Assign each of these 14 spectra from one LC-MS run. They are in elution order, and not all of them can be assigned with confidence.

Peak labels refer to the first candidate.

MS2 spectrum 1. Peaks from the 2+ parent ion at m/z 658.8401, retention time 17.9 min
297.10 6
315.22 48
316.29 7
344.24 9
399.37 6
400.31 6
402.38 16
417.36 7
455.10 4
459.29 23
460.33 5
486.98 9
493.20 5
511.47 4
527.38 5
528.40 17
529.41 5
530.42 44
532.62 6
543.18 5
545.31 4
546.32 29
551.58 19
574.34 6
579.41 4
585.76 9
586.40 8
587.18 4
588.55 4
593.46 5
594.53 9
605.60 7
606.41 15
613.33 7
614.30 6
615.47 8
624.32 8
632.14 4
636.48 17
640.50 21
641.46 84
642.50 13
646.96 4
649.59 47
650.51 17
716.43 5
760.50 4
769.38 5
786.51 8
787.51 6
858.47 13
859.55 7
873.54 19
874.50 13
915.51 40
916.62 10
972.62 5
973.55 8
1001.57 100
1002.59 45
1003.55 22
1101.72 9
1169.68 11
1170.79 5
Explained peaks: 315.22 is y3 +PAK, 586.40 is y5 +RD, 786.51 is y7 +AE, 873.54 is y8 +S, 972.62 is y9 +V, 486.98 is y9^2, 1101.72 is y10 +E, 551.58 is y10^2, 344.24 is b3 +TIE, 530.42 is b5 +VS, 1001.57 is b9, 1169.68 is b11 +PA, 769.38 is y7-NH3, 973.55 is a9, 649.59 is parent-H2O^2, 874.50 is y8 isotope, 1002.59 is b9 isotope, 1170.79 is b11 isotope
Sequence: TIEVSAERDPAK isolated at M+1
Estimated probability: 35%
Alternatives: TIEVSAER(+0.98)DPAK 20%

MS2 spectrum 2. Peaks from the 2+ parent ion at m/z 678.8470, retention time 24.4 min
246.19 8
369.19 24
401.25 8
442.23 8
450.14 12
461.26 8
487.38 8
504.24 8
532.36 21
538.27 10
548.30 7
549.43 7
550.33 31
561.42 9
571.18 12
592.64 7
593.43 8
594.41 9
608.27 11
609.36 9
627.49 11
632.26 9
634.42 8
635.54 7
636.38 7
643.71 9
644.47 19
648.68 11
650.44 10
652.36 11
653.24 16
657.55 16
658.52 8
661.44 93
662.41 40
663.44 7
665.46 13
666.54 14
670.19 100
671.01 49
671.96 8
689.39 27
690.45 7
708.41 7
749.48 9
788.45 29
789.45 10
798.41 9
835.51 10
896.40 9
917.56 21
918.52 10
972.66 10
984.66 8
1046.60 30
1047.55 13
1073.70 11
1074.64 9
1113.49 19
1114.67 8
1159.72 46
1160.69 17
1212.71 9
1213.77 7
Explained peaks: 461.26 is y4, 608.27 is y5 +F, 835.51 is y7 +QV, 972.66 is y8 +H, 1073.70 is y9 +T, 650.44 is b5, 749.48 is b6 +V, 896.40 is b7 +F, 549.43 is b9^2 +SN, 689.39 is y6-H2O, 504.24 is b4-H2O, 632.26 is b5-H2O, 670.19 is parent-H2O^2, 1074.64 is y9 isotope
Sequence: (+26.02)-EQTHQVFSNLK
Estimated probability: 45%
Alternatives: -

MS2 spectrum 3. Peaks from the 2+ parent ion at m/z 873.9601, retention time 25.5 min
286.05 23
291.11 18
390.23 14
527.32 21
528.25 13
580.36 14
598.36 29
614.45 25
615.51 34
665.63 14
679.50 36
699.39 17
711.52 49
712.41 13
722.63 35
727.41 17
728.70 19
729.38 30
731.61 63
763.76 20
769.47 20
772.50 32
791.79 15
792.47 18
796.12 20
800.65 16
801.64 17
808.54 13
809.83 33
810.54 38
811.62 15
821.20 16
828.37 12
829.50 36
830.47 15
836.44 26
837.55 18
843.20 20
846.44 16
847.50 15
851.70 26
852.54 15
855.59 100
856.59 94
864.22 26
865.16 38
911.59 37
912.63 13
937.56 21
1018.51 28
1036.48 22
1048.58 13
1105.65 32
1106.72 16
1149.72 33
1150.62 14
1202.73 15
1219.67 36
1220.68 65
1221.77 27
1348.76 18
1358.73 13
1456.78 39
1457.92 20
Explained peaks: 291.11 is y3 +SGK, 390.23 is y4 +V, 527.32 is y5 +H, 598.36 is y6 +A, 711.52 is y7 +L, 810.54 is y8 +V, 911.59 is y9 +T, 1048.58 is y10 +H, 1105.65 is y11 +G, 1219.67 is y12 +N, 1348.76 is y13 +E, 731.61 is y14^2 +L, 796.12 is y15^2 +E, 286.05 is b2 +(+57.02)-VE, 699.39 is b6, 836.44 is b7 +H, 937.56 is b8 +T, 1036.48 is b9 +V, 1149.72 is b10 +L, 1220.68 is b11 +A, 679.50 is b12^2 +H, 1456.78 is b13 +V, 772.50 is b14^2 +S, 580.36 is y6-H2O, 1018.51 is b9-H2O, 614.45 is a5, 808.54 is a7, 1202.73 is b11-H2O or y12-NH3, 865.16 is parent-H2O^2, 712.41 is y7 isotope, 811.62 is y8 isotope, 912.63 is y9 isotope, 1106.72 is y11 isotope, 1150.62 is b10 isotope, 1221.77 is b11 isotope, 1457.92 is b13 isotope
Sequence: (+57.02)-VELENGHTVLAHVSGK
Estimated probability: 85%
Alternatives: -
Calculated mass: 1745.9060 Da; Species: Bacillus subtilis

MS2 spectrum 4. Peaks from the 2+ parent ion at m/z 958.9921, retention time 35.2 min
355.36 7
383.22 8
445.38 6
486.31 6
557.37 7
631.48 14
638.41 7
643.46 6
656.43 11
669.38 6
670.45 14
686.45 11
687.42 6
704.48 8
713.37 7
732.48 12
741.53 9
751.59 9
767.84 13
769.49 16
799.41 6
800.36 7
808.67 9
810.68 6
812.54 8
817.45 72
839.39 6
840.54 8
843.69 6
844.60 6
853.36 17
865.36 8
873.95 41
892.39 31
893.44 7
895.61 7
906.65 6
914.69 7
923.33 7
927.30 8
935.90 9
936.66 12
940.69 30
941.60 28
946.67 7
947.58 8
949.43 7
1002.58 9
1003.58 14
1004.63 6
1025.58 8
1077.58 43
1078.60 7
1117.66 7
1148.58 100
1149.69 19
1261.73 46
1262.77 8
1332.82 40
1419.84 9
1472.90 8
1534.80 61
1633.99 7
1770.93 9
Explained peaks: 445.38 is y4, 631.48 is y6 +GE, 732.48 is y7 +T, 892.39 is y8 +C(+57.02), 1077.58 is y10 +NA, 1148.58 is y11 +A, 1261.73 is y12 +I, 1332.82 is y13 +A, 1419.84 is y14 +S, 1534.80 is y15 +N(+0.98), 767.84 is y15^2, 1633.99 is y16 +V, 817.45 is y16^2, 873.95 is y17^2 +I, 383.22 is b4, 656.43 is b7 +N(+0.98)SA, 769.49 is b8 +I, 840.54 is b9 +A, 1025.58 is b11 +NA, 1472.90 is b15, 1770.93 is b18 +QGL, 808.67 is y16-H2O^2, 914.69 is y18-H2O^2, 638.41 is b7-H2O, 751.59 is b8-H2O, 936.66 is b10-H2O, 355.36 is a4, 741.53 is a8, 812.54 is a9, 893.44 is y8 isotope, 1078.60 is y10 isotope, 1149.69 is y11 isotope, 1262.77 is y12 isotope
Sequence: AVIVN(+0.98)SAIANAC(+57.02)TGEQGLK
Estimated probability: 98%
Alternatives: -
Calculated mass: 1915.9673 Da; Species: Bacillus subtilis

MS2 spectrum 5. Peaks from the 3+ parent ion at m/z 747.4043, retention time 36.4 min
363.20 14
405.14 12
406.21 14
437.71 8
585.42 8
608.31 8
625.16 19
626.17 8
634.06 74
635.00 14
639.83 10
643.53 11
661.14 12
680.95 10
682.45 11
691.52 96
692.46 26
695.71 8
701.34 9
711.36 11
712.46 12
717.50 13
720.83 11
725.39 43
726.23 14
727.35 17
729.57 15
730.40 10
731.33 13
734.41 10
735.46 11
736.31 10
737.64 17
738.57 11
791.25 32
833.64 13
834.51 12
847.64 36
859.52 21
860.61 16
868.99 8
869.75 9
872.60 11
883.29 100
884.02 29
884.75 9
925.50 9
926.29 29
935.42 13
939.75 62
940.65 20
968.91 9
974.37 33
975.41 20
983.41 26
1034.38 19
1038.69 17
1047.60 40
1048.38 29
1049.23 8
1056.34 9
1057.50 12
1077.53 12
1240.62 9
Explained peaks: 363.20 is y3 +SEK, 717.50 is y7, 859.52 is y9 +AA, 974.37 is y10 +D, 935.42 is y18^2, 701.34 is y21^3 +SSG, 634.06 is b12^2, 691.52 is b13^2 +D, 727.35 is b14^2 +A, 791.25 is b16^2 +AG, 847.64 is b17^2 +L, 883.29 is b18^2 +A, 939.75 is b19^2 +I, 983.41 is b20^2 +S, 1047.60 is b21^2 +E, 1077.53 is b10-NH3, 735.46 is b7-H2O or y15-H2O^2, 975.41 is y10 isotope
Sequence: (+26.02)-LSSGLRINRAGDDAAGLAISEK
Estimated probability: 80%
Alternatives: -

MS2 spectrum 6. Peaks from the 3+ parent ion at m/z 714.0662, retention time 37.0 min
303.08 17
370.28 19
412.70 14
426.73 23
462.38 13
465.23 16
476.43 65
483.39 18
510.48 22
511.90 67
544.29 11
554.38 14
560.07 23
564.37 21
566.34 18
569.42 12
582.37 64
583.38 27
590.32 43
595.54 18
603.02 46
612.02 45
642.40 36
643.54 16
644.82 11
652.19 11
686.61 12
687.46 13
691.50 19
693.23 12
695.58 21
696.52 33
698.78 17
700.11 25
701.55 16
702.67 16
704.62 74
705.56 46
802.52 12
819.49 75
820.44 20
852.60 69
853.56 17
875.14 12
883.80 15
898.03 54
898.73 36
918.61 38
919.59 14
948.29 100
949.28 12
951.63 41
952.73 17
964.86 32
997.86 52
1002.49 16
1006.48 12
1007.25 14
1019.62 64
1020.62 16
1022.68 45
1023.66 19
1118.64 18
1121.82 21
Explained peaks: 590.32 is y5, 819.49 is y7 +ND, 918.61 is y8 +V, 1019.62 is y9 +T, 510.48 is y9^2, 1118.64 is y10 +V, 560.07 is y10^2, 595.54 is y11^2 +A, 701.55 is y13^2 +IV, 898.03 is y17^2, 642.40 is b5, 370.28 is b6^2 +P, 852.60 is b7 +I, 426.73 is b7^2, 951.63 is b8 +V, 476.43 is b8^2, 1022.68 is b9 +A, 511.90 is b9^2, 1121.82 is b10 +V, 612.02 is b11^2 +T, 997.86 is b18^2, 687.46 is y6-H2O, 802.52 is y7-NH3, 554.38 is b4-NH3, 643.54 is b5 isotope, 820.44 is y7 isotope, 853.56 is b7 isotope, 952.73 is b8 isotope, 1020.62 is y9 isotope, 1023.66 is b9 isotope
Sequence: (+26.02)-YRPQAPIVAVTVNDSISRK
Estimated probability: 85%
Alternatives: -
Calculated mass: 2139.1800 Da; Species: Bacillus subtilis

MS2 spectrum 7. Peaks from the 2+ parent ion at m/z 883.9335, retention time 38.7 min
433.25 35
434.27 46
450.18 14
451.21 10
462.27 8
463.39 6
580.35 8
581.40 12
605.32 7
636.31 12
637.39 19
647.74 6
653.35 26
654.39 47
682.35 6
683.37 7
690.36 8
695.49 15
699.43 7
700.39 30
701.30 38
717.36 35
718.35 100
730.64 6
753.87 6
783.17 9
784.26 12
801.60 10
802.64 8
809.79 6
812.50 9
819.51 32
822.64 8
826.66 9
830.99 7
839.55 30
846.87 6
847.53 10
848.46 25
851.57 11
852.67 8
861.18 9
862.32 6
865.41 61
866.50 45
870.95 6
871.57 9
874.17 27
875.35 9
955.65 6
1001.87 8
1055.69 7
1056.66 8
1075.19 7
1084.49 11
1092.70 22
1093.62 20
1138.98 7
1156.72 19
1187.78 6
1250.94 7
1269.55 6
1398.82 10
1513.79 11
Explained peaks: -
Sequence: no peptide assigned

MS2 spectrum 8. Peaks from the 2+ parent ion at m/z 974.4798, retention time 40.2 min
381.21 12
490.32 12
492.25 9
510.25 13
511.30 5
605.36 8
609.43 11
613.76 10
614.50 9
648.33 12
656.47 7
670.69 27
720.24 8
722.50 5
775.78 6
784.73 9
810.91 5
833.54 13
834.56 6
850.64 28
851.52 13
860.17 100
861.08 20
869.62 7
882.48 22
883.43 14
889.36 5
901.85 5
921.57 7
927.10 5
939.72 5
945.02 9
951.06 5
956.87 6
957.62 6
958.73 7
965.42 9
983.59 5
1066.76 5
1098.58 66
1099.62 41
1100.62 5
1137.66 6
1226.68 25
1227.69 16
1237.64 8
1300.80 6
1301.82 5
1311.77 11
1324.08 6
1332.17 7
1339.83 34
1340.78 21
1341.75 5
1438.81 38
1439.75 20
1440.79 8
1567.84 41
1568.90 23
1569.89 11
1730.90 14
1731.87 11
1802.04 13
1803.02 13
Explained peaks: 381.21 is y3 +YAK, 510.25 is y4 +E, 609.43 is y5 +V, 722.50 is y6 +I, 850.64 is y7 +Q, 1066.76 is y9 +TD, 1137.66 is y10 +A, 1300.80 is y11 +Y, 860.17 is y14^2 +VYR, 492.25 is b4, 648.33 is b5 +R, 882.48 is b7 +YA, 983.59 is b8 +T, 1098.58 is b9 +D, 1226.68 is b10 +Q, 1339.83 is b11 +I, 670.69 is b11^2, 1438.81 is b12 +V, 1567.84 is b13 +E, 784.73 is b13^2, 1730.90 is b14 +Y, 1802.04 is b15 +A, 833.54 is y7-NH3, 1311.77 is a11, 720.24 is b12^2 or y12-H2O^2, 511.30 is y4 isotope, 834.56 is y7-NH3 isotope, 851.52 is y7 isotope, 883.43 is b7 isotope, 1099.62 is b9 isotope, 1227.69 is b10 isotope, 1301.82 is y11 isotope, 1340.78 is b11 isotope, 1439.75 is b12 isotope, 1568.90 is b13 isotope, 1731.87 is b14 isotope, 1803.02 is b15 isotope
Sequence: (+57.02)-GDVYRYATDQIVEYAK
Estimated probability: 65%
Alternatives: GD(+57.02)VYRYATDQIVEYAK 10%

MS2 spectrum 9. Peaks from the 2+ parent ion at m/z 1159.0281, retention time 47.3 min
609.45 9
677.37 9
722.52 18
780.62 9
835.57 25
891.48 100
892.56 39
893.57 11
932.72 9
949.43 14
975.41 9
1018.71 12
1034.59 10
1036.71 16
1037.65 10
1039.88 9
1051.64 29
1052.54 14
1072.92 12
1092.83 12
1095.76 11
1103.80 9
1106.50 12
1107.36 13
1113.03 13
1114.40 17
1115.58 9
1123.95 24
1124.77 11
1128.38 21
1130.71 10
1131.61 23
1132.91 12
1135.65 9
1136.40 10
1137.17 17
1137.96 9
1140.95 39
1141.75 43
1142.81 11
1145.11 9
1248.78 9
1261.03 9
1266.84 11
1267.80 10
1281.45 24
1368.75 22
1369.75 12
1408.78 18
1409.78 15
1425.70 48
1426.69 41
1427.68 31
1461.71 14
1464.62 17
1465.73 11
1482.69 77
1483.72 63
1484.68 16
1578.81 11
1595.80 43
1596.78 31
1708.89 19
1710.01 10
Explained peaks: -
Sequence: none found

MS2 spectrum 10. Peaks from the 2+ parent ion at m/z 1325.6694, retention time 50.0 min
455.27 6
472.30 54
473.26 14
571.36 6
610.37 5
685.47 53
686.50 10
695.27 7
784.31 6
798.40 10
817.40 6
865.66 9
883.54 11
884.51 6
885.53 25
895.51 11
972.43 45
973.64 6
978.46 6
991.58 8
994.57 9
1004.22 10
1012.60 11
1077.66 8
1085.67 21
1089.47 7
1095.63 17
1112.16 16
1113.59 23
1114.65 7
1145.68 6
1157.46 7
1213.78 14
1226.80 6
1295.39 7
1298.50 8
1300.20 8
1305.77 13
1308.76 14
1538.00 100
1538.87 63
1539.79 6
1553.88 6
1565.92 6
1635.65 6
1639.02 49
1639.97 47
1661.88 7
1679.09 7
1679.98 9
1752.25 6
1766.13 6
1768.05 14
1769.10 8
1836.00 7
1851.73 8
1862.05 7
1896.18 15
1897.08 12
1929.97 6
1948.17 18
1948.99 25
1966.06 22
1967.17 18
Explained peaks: 472.30 is y4, 571.36 is y5 +V, 685.47 is y6 +N, 798.40 is y7 +I, 885.53 is y8 +S, 972.43 is y9 +S, 1085.67 is y10 +L, 1213.78 is y11 +Q, 1538.00 is y14 +PLN, 1639.02 is y15 +T, 1768.05 is y16 +Q(+0.98), 1896.18 is y18 +GA, 883.54 is b8, 1012.60 is b9 +Q(+0.98), 1113.59 is b10 +T, 1565.92 is b14, 1679.09 is b15 +L, 1766.13 is b16 +S, 1966.06 is b18 +SI, 455.27 is y4-NH3, 865.66 is b8-H2O, 994.57 is b9-H2O, 1095.63 is b10-H2O, 1305.77 is b12-H2O, 1661.88 is b15-NH3, 1836.00 is b17-NH3, 1948.17 is b18-H2O, 1948.99 is b18-NH3, 473.26 is y4 isotope, 686.50 is y6 isotope, 884.51 is b8 isotope, 1114.65 is b10 isotope, 1538.87 is y14 isotope, 1639.97 is y15 isotope, 1769.10 is y16 isotope, 1897.08 is y18 isotope, 1967.17 is b18 isotope
Sequence: VTVEYYGAQ(+0.98)TPLNQLSSINVPEAR
Estimated probability: 90%
Alternatives: VTVEYYGAQTPLN(+0.98)QLSSINVPEAR 5%
Calculated mass: 2649.3286 Da; Species: Bacillus subtilis

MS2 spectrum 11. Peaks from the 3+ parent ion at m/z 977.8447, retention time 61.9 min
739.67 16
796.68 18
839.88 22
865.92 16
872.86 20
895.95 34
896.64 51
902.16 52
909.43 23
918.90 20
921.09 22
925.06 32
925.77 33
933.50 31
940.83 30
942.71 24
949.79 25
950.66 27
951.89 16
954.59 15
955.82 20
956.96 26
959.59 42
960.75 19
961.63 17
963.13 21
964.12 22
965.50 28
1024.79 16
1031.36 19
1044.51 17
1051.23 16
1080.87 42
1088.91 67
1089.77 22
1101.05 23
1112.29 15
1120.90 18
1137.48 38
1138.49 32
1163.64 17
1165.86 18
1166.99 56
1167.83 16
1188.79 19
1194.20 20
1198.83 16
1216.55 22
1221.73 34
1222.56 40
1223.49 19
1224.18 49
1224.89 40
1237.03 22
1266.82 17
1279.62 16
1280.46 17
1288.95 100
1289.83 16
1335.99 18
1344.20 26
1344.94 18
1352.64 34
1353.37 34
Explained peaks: 796.68 is y14^2, 839.88 is y15^2 +S, 896.64 is y16^2 +I, 925.06 is y17^2 +G, 1031.36 is y19^2 +VI, 1088.91 is y20^2 +D, 1166.99 is y22^2 +GV, 1224.18 is y23^2 +N(+0.98), 1288.95 is y24^2 +E, 1352.64 is y25^2 +Q, 902.16 is y25^3
Sequence: LLQEN(+0.98)GVDVIGISEVTGFPEIMDGRLK isolated at M+1
Estimated probability: 70%
Alternatives: -

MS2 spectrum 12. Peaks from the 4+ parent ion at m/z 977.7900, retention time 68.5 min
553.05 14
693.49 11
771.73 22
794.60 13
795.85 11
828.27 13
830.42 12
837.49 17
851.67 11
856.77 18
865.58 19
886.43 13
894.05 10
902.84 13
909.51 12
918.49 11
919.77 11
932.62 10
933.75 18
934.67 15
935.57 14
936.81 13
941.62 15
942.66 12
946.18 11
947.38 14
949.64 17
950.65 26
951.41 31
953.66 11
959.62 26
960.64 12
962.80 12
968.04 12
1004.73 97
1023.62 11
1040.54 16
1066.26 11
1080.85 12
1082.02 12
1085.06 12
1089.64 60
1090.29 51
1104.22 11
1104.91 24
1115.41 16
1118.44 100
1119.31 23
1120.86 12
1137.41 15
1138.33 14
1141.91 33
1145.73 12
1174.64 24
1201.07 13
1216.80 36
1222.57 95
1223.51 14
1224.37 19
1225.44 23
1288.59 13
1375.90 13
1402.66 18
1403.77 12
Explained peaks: 693.49 is y7, 553.05 is y11^2, 1375.90 is y14 +GLT, 1004.73 is y20^2, 1174.64 is y24^2, 1225.44 is y25^2 +T, 1222.57 is y37^3, 918.49 is b9, 865.58 is b17^2, 894.05 is b18^2 +G, 950.65 is b19^2 +I, 1141.91 is b23^2, 1402.66 is b28^2, 1089.64 is y22^2 or y32^3, 1118.44 is b11 or y23^2
Sequence: LEGGEGVFESIRALTLGGIPVVSHLGLTPQSVGVLGGYK isolated at M+1
Estimated probability: 40%
Alternatives: -

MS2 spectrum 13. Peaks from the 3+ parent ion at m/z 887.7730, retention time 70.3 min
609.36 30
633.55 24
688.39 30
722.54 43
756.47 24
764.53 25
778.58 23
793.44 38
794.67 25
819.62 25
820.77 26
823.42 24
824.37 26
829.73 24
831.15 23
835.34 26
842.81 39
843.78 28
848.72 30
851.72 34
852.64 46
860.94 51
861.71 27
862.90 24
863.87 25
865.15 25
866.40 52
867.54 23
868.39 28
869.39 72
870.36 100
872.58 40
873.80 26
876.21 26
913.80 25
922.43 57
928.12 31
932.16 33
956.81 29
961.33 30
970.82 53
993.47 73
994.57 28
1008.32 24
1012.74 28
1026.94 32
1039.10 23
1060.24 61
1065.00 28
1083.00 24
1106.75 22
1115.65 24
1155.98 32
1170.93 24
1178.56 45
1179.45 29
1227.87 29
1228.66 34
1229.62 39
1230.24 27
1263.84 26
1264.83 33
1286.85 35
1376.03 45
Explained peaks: 609.36 is y4, 722.54 is y5 +L, 793.44 is y6 +A, 922.43 is y7 +E, 993.47 is y8 +A, 1106.75 is y9 +L, 688.39 is y12^2 +PAT, 1286.85 is b11, 778.58 is b14^2 +PAT, 835.34 is b15^2 +L, 870.36 is b16^2 +A, 970.82 is b18^2 +EA, 1026.94 is b19^2 +L, 994.57 is y8 isotope
Sequence: EERMENGIVDLPATLAEALE(+57.02)EFK
Estimated probability: 15%
Alternatives: EERMENGIVDLPATLAEALEE(+57.02)FK 15%

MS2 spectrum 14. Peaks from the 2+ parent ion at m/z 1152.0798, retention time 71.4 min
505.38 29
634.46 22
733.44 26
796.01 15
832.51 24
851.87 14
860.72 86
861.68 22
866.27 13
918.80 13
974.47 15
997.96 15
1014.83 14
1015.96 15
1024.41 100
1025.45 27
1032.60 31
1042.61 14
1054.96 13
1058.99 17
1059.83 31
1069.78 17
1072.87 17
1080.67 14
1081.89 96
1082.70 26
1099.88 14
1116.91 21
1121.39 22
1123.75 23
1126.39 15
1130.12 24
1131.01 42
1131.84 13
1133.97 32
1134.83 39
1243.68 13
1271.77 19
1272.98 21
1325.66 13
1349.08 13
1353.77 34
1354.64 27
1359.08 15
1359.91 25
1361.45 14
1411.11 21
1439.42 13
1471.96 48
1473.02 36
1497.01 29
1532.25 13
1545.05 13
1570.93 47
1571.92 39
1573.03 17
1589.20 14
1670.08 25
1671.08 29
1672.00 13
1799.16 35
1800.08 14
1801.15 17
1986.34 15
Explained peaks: 505.38 is y5, 634.46 is y6 +E, 733.44 is y7 +V, 832.51 is y8 +V, 1032.60 is y10 +SL, 796.01 is y15^2, 860.72 is y16^2 +E, 1024.41 is y19^2 +VID, 1081.89 is y20^2 +D, 1271.77 is b11, 1471.96 is b13 +SL, 1570.93 is b14 +V, 1670.08 is b15 +V, 1799.16 is b16 +E, 974.47 is a9, 1243.68 is a11, 1473.02 is b13 isotope, 1571.92 is b14 isotope, 1671.08 is b15 isotope, 1800.08 is b16 isotope
Sequence: (+26.02)-DDVIDEMASRLSLVVEGETAK
Estimated probability: 85%
Alternatives: -
Calculated mass: 2302.1362 Da; Species: Bacillus subtilis

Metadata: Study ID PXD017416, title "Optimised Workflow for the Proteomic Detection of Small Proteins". Sampled organism(s): Bacillus subtilis subsp. subtilis str. 168. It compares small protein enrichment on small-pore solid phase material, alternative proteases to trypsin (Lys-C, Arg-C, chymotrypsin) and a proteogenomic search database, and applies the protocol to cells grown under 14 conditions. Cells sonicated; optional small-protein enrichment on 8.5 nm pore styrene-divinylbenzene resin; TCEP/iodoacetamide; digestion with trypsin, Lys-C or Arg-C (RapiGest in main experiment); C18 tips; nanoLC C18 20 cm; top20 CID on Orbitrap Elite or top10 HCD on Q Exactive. Sample details: strain: 168 trp+; material: cells (intracellular proteins); extract: Lys-C digest; method: LTQ Orbitrap Elite, CID. Protein digestion was performed with trypsin. Note that fragmentation was by CID. Fragments were measured at unit resolution, so match them within 0.5 m/z.